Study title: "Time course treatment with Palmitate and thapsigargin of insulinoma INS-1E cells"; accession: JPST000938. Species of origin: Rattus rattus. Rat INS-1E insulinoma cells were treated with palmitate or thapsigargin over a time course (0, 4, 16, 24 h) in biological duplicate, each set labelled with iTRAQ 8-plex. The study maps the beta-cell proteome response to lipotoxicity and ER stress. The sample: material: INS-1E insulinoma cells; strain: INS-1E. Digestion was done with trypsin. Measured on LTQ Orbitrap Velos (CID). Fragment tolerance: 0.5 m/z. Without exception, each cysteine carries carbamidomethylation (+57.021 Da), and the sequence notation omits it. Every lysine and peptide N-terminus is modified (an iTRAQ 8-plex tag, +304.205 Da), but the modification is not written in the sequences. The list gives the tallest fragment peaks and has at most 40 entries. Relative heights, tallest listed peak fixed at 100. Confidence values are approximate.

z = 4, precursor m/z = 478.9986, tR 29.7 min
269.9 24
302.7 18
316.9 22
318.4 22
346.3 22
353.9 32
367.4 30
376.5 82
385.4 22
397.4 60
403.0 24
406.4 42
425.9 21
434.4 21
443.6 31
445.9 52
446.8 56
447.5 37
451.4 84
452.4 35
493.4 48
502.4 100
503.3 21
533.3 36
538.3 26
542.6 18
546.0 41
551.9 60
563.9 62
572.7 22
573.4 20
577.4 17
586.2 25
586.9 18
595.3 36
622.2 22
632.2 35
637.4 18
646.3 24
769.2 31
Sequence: DTTM[+15.9949]YAVSADSK
Reliability: probable
Formula: C67[13C]14H133N19[15N]2O29S
Matched intensity: 38%
Backbone bonds with an ion: 7 of 11
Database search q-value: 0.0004
From protein: Mitochondrial-processing peptidase subunit alpha (Pmpca, P20069)
Explained peaks:
b6(2+)	502.4
y1	451.4
b7(2+)	551.9
a2 or b6-H2O(2+)	493.4
y5(2+)	406.4
b8(2+)	595.3
y1+i	452.4
y2	538.3
y9(2+)	646.3
y2(2+)	269.9
b3	622.2
y8(2+)	572.7
y9-H2O(2+)	637.4